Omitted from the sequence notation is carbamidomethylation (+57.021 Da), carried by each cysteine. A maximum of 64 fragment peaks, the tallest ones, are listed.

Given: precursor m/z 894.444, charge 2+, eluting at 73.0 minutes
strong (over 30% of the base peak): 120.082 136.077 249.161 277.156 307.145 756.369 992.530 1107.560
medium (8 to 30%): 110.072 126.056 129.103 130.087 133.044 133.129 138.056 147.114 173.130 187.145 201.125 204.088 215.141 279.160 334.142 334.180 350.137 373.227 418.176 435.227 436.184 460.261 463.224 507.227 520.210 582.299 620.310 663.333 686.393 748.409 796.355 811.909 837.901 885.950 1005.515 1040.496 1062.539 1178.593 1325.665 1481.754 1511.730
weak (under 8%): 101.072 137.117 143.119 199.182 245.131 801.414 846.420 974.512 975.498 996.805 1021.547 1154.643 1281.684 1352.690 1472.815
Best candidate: LYGEFADPFKLAECK, probability 99%
Chemical formula: C83H122N18O24S
Calculated mass: 1786.8600 Da
Matched intensity: 76%
Bond coverage: 13 of 14
Observed mass: 1786.873 Da
Stretches of unproven order: P8-F9
What each peak is: 120.08 Imm-F; 129.10 y1-H2O; 130.09 y1-NH3; 133.04 Imm-C(cam); 136.08 Imm-Y; 147.11 y1; 245.13 int. PF; 249.16 a2; 277.16 b2; 307.15 y2; 334.14 int. GEF; 334.18 b3; 350.14 int. YGE; 373.23 int. PFK; 418.18 y3-H2O; 435.23 a4; 436.18 y3; 463.22 b4; 507.23 y4; 620.31 y5; 663.33 y11^2; 686.39 int. PFKLAE; 748.41 y6; 756.37 y13^2; 796.36 b7; 837.90 y14^2; 974.51 y8-H2O; 975.50 y8-NH3; 992.53 y8; 1107.56 y9; 1178.59 y10; 1325.67 y11; 1352.69 b12; 1481.75 b13; 1511.73 y13

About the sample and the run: The sample was obtained from Homo sapiens. The study asks which proteins lenalidomide targets for ubiquitination and degradation in myeloid cells relevant to del(5q) myelodysplastic syndrome. Triplex SILAC-labelled cells treated with DMSO or lenalidomide at several doses were mixed and analysed both after diGly (K-ε-GG) ubiquitin remnant enrichment and at the whole proteome level, each with two label-swapped replicates and basic reversed-phase fractionation. Sample conditions: extract: whole proteome; method: triplex SILAC (light/medium/heavy), basic reversed-phase fractionation, Q Exactive; silac mix: light DMSO, medium lenalidomide 1 uM, heavy lenalidomide 10 uM; fraction: 19. The peptides come from proteins digested with trypsin. Acquired with HCD fragmentation.